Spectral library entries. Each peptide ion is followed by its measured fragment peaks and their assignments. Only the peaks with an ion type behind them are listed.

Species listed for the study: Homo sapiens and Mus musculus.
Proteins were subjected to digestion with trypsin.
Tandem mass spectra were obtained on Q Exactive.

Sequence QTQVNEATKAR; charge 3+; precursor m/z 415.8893
87.056|19.6% = immonium N
101.071|78.4% = a1
102.055|37.6% = immonium E
175.118|100.0% = y1
212.102|21.3% = b2-H2O
230.113|28.1% = b2
238.153|19.6% = y4^2
246.155|34.7% = y2
273.671|29.5% = y5^2
329.187|34.6% = y6-H2O^2
341.145|23.3% = b3-NH3
374.250|39.8% = y3
395.213|81.6% = y7^2
409.883|91.3% = precursor-H2O^3
439.227|19.8% = b4-H2O
444.748|61.0% = y8^2
475.298|81.7% = y4
499.775|45.3% = y9-H2O^2
500.263|67.5% = y9-NH3^2
546.333|66.8% = y5
553.272|17.9% = b5-H2O
675.375|27.2% = y6
682.310|27.6% = b6-H2O
789.418|37.6% = y7
888.483|21.9% = y8
Reliability: firm, 99%